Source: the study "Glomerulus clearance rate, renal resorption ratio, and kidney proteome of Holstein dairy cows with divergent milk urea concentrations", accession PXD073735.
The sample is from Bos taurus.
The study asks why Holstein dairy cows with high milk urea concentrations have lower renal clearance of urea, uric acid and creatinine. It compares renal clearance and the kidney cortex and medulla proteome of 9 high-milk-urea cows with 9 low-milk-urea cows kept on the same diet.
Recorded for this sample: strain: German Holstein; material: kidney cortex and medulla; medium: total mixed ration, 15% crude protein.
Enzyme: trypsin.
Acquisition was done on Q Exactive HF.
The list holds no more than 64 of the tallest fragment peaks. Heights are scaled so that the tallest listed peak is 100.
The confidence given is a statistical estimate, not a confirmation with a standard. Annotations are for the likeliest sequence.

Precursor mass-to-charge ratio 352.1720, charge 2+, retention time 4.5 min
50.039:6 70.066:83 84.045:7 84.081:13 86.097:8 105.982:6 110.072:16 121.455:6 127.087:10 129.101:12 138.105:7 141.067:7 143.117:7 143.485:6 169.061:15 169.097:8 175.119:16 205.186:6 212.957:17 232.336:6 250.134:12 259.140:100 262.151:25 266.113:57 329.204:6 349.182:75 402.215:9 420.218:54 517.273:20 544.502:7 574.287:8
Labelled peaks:
  175.119 y1 +R
  262.151 y2 +S
  349.182 y3 +S
  420.218 y4 +A
  517.273 y5 +P
  259.140 y5(2+)
  250.134 y5-18(2+)
  169.061 b2-18
  266.113 b3-18
  169.097 PA internal
  70.066 immonium P
  84.045 immonium E-18
Best candidate: EGPASSR, firm, 99%
Modifications: none
Explained intensity: 74%
From protein: Ladinin 1 (LAD1, A0A3S5ZP82)